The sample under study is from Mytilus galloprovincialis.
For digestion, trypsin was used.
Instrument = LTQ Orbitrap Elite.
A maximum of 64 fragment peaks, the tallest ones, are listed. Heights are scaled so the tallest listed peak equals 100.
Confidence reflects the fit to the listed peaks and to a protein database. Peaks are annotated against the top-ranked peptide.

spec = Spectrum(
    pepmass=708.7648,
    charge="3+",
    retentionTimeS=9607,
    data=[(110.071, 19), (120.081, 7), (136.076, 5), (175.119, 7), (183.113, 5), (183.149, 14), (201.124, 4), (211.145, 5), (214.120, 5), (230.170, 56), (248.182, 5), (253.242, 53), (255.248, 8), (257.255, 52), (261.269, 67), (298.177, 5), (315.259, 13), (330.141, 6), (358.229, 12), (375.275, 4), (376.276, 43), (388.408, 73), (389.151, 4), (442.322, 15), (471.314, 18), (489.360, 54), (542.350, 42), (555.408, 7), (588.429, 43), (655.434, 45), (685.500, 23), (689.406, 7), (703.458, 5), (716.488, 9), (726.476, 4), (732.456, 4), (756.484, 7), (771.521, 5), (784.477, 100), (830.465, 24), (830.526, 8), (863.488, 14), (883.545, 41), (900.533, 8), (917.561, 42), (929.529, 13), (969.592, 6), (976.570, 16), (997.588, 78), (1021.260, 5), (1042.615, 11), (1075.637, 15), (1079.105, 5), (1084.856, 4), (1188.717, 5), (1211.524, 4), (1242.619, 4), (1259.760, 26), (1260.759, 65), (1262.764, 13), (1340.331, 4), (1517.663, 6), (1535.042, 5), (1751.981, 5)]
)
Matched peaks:
| m/z | ion |
|---|---|
| 376.276 | y1 +K[TMT6plex] |
| 489.360 | y2 +L |
| 588.429 | y3 +V |
| 716.488 | y4 +Q |
| 830.526 | y5 +N |
| 917.561 | y6 +S |
| 358.229 | b1 +[TMT6plex]-Q |
| 471.314 | b2 +I |
| 542.350 | b3 +A |
| 655.434 | b4 +I |
| 784.477 | b5 +E |
| 883.545 | b6 +V |
| 997.588 | b7 +N |
| 900.533 | y6-NH3 |
| 756.484 | a5 |
| 969.592 | a7 |
| 183.113 | IS-H2O internal |
| 183.149 | PI-CO internal |
| 201.124 | IS internal |
| 211.145 | PI internal |
| 214.120 | VN internal |
| 298.177 | PIS internal |
| 330.141 | SNQ internal |
| 230.170 | whole tag |
Sequence: [TMT6plex]-QIAIEVNPISNQVLK[TMT6plex] (0.99)
Mods: a TMT 6/10/11-plex tag on the N-terminus and a TMT 6/10/11-plex tag on K15 | Precursor error: +0.3 ppm | Share of listed intensity explained: 51% | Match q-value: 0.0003 | Protein match: adenosine deaminase (MGAL_10B091902, A0A8B6DHM3) | Location: 339-353 | Residues the ladder does not order: P8-I9